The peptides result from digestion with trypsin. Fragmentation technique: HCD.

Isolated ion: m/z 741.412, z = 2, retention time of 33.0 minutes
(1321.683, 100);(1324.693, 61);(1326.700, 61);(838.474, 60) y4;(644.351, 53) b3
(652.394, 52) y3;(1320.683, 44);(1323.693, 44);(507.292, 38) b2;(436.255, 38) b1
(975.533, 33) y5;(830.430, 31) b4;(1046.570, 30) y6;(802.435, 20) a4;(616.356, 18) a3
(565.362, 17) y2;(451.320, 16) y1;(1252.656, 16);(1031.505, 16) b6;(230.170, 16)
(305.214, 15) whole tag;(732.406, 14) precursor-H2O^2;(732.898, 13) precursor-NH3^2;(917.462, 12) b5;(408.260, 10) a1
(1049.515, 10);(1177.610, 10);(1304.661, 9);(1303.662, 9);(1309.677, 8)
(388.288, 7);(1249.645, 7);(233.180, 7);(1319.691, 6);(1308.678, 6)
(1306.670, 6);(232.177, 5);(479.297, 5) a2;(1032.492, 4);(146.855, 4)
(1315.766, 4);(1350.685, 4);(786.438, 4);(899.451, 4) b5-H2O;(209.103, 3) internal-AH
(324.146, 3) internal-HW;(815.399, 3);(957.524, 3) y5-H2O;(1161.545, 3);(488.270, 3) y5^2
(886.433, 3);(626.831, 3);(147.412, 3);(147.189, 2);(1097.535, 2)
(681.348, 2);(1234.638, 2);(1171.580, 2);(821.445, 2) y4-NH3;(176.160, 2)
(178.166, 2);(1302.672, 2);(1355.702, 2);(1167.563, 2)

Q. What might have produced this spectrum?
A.
1) [+304.2071]-MAHWSNK[+304.2071]: 99%

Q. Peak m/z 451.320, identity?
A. m/z 451.320, ion y1, the last residue (K), charge 1+.

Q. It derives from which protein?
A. Glutathione S-transferase Mu 1 (Gstm1, P10649), residues 212 to 218.

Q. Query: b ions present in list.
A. b1, b2, b3, b4, b5 and b6.